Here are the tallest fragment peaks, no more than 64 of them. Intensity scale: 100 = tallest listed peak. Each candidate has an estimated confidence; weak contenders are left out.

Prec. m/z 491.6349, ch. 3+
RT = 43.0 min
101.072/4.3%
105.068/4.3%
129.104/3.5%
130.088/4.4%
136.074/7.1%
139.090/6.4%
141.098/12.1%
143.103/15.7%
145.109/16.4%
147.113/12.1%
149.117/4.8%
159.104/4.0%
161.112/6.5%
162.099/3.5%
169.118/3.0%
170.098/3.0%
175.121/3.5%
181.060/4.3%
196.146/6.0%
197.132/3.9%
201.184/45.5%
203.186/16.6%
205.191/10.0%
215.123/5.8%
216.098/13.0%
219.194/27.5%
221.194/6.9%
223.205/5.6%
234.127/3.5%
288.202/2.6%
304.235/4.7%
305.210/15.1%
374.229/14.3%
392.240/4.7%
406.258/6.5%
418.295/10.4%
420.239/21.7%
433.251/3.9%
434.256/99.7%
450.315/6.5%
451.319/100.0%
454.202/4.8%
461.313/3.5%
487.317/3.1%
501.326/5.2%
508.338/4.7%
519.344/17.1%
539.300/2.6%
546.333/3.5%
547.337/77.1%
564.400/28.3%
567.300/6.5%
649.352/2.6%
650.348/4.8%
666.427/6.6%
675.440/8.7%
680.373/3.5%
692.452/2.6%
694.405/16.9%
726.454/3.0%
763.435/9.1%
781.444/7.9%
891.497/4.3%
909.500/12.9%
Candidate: (itraq8)-ELFSQIK(itraq8) (0.98)
Elemental formula: C54[13C]14H113N15[15N]2O18; Theoretical neutral mass: 1471.8860 Da; Matched intensity: 53%; Cleavages seen: 6 of 6; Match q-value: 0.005; From protein: Thiol S-methyltransferase TMT1B (TMT1B, Q6UX53); Position in protein: 57-63; Species: Homo sapiens; Precursor neutral mass: 1471.883 Da; Residues the ladder does not order: none
Fragment ions: 451.32 -> y1; 434.26 -> b1; 547.34 -> b2; 564.40 -> y2; 519.34 -> a2; 694.41 -> b3; 305.21 -> cleaved tag; 216.10 -> internal SQ; 909.50 -> b5; 763.44 -> b4-H2O; 675.44 -> y3-NH3; 781.44 -> b4; 406.26 -> a1; 101.07 -> immonium Q; 891.50 -> b5-H2O; 692.45 -> y3

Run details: The origin of the sample is Homo sapiens. Sample details: strain: Calu-3; material: cells. Peptides were generated by digestion with trypsin. The instrument was TripleTOF 5600.